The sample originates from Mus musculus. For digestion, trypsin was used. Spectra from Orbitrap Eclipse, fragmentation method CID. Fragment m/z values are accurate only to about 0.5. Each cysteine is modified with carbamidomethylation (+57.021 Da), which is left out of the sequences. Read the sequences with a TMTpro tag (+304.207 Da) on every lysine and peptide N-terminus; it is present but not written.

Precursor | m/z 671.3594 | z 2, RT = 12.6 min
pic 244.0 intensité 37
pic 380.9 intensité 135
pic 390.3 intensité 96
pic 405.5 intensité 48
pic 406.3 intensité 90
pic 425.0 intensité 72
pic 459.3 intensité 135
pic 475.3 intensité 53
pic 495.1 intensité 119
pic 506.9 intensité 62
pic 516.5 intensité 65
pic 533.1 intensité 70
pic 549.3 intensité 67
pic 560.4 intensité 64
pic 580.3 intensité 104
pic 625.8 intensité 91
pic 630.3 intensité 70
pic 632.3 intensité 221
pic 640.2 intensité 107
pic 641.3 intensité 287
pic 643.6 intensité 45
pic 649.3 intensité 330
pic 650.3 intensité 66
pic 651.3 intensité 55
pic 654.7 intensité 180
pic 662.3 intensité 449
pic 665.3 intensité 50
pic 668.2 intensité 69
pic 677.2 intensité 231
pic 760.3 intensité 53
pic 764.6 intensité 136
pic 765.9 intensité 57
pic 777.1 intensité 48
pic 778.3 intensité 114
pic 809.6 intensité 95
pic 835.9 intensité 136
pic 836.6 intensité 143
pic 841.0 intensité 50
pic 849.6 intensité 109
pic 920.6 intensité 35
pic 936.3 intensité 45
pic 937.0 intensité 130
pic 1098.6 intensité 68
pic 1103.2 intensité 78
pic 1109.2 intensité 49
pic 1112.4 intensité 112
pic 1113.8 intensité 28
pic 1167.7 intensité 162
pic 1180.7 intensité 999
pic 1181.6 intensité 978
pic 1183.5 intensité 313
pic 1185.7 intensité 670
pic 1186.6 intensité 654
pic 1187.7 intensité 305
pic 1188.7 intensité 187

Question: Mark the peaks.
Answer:
b1: 406.3
y4-H2O: 475.3
b3-H2O: 560.4
p-H2O++: 662.3
y6: 665.3
y7: 764.6
b6: 849.6
b7: 920.6
b9: 1167.7

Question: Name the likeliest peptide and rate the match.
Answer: TTAVTAACSR
Certainty: high, 99%

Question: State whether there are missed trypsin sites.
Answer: Missed sites: 0.

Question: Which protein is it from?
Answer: Peroxisomal ATPase PEX6 (Pex6, Q99LC9), residues 478 to 487.